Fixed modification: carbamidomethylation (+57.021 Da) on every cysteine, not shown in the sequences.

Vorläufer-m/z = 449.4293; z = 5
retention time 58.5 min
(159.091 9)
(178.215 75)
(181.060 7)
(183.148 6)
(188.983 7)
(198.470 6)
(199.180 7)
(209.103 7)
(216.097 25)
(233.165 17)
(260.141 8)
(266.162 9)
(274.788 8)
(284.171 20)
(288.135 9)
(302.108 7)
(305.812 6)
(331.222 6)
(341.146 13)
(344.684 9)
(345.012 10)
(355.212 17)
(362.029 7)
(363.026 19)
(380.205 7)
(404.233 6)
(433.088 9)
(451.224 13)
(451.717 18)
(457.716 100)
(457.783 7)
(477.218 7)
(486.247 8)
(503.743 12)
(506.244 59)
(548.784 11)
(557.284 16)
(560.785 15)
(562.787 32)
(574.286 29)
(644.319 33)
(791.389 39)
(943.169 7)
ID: HK(+114.04)GHPQDPLLSQFSAMAHK
Confidence: 99%
Close rivals: nothing close
Mods: a diglycine remnant of ubiquitin on K2; Monoisotopic mass: 2242.1066 Da; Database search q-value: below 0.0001; Source protein: Gem-associated protein 4 (GEMIN4, P57678); Residues: 170-188; Species: Homo sapiens; Order not fixed by the main ion series: H1-K2, G3-H4, P5-D7, S11-Q12, H18-K19
What each peak is:
- 209.103: internal AH
- 216.097: internal SQ
- 266.162: y2-H2O
- 284.171: y2
- 341.146: internal PQD
- 355.212: y3
- 380.205: b2
- 451.224: y8-H2O²⁺
- 451.717: y8-NH3²⁺
- 457.716: b7²⁺
- 486.247: y4
- 503.743: y9²⁺
- 506.244: b8²⁺
- 557.284: y5
- 562.787: b9²⁺
- 574.286: b4
- 644.319: y6
- 791.389: y7

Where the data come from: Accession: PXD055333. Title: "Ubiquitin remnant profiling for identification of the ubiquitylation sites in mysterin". Sample species: Homo sapiens. Conditions of this sample: strain: HEK293T; material: cells; genotype: mysterin RING finger mutant (H4014N) overexpression; extract: K-ε-GG ubiquitin remnant peptide enrichment. Protein digestion was performed with trypsin. Acquisition: HCD on Orbitrap Fusion Lumos.